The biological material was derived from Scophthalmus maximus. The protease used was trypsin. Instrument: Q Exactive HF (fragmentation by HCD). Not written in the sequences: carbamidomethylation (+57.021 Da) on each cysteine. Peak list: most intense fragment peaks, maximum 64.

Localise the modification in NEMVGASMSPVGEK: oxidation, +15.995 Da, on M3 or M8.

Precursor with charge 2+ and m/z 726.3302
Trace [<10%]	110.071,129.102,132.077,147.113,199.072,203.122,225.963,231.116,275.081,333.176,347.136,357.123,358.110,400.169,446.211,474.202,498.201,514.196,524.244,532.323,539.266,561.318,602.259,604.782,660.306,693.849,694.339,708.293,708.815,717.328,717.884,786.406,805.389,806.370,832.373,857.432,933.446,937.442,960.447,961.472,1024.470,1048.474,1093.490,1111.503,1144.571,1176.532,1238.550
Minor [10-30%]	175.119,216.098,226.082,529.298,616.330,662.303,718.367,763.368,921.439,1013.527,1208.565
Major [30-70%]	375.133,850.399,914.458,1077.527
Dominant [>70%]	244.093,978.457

With the modification at M8, the peptide reads NEMVGASM[Oxidation]SPVGEK. The site that agrees with b3 at 375.133, y10 at 978.457 and y11 at 1077.527 is M8 and not M3.

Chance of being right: 99%
Ion assignments:
  978.457 y10
  244.093 b2
  375.133 b3
  1077.527 y11
  914.458 y10-64
  850.399 y8
  216.098 a2
  529.298 y5
  1208.565 y12
  1013.527 y11-64
  921.439 y9
  226.082 b2-18
  616.330 y6
  763.368 y7
  129.102 y1-18
  660.306 y13-18(2+)
  203.122 internal MV-28
  474.202 b4
  333.176 y3
  347.136 a3
  717.328 prec-18(2+)
  147.113 y1
  1144.571 y12-64
  960.447 y10-18
  231.116 internal MV
  358.110 b3-17
  857.432 y9-64
  357.123 b3-18
  602.259 b6
  539.266 y11(2+)
  604.782 y12(2+)
  514.196 b5-17